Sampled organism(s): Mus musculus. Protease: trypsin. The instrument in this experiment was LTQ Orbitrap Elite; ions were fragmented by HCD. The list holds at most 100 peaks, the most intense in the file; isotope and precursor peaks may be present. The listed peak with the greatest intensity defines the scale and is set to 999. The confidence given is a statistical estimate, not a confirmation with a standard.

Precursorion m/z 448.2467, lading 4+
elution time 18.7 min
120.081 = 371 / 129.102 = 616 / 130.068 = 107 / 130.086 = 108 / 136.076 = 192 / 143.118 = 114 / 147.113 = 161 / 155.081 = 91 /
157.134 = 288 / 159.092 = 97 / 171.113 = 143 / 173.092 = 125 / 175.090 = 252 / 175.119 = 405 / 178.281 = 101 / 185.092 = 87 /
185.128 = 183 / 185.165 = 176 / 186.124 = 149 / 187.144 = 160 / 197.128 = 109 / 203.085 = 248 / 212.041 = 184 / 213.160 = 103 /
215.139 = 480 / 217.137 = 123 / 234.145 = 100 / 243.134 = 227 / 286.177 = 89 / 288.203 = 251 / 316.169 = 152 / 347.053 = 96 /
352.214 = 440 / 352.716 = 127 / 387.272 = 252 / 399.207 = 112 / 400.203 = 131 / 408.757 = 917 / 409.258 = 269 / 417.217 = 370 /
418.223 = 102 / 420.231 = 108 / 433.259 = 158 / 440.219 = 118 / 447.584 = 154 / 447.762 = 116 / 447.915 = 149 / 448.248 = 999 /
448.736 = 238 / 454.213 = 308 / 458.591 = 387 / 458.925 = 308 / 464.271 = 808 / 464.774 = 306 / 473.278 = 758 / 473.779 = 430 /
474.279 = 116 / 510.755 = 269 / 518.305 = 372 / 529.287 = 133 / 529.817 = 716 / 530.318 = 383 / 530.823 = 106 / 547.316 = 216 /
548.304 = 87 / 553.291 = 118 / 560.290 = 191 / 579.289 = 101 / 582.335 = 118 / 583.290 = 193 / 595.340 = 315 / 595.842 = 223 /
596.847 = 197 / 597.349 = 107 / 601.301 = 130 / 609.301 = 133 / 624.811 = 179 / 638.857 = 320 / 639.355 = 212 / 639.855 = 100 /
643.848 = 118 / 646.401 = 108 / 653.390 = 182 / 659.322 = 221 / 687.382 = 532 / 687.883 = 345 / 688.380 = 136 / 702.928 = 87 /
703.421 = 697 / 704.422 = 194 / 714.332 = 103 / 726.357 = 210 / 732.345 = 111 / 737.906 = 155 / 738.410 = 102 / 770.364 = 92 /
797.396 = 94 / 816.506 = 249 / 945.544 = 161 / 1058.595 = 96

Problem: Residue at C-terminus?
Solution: Arginine, i.e. R.

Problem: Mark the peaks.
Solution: y1 (175.119) | y4 (518.305) | y5 (646.401) | y6 (703.421) | y6^2+ (352.214) | y7 (816.506) | y7^2+ (408.757) | y8 (945.544) | y8^2+ (473.278) | y9^2+ (529.817) | y10^2+ (595.340) | y11^2+ (638.857) | y12^2+ (687.382) | y12^3+ (458.591) | y13^2+ (737.906) | b2 (203.085) | b3 (316.169) | b4 (417.217) | b6 (601.301) | b7 (732.345) | y8-H2O^2+ (464.271) | b4-H2O (399.207) | b6-H2O (583.290) | b7-H2O (714.332) | a2 (175.090) | precursor^4+ (448.248) | IG-CO internal (143.118) | AL-CO internal (157.134) | IG internal (171.113) | PS internal (185.092) | AL internal (185.128) | GK internal (186.124) | LT-CO internal (187.144) | LT-H2O internal (197.128) | LT internal (215.139) | LE internal (243.134) | ALT internal (286.177) | y6^2+ M+1 (352.716) | y7^2+ M+1 (409.258) | b4 M+1 (418.223) | y12^3+ M+1 (458.925) | y8-H2O^2+ M+1 (464.774) | y8^2+ M+1 (473.779) | y8^2+ M+2 (474.279) | y9^2+ M+1 (530.318) | y9^2+ M+2 (530.823) | y10^2+ M+1 (595.842) | y11^2+ M+1 (639.355) | y11^2+ M+2 (639.855) | y12^2+ M+1 (687.883) | y12^2+ M+2 (688.380) | y6 M+1 (704.422) | y13^2+ M+1 (738.410)

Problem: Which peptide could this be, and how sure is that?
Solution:
#1 MALTPSMLEIGKTNKR: 0.99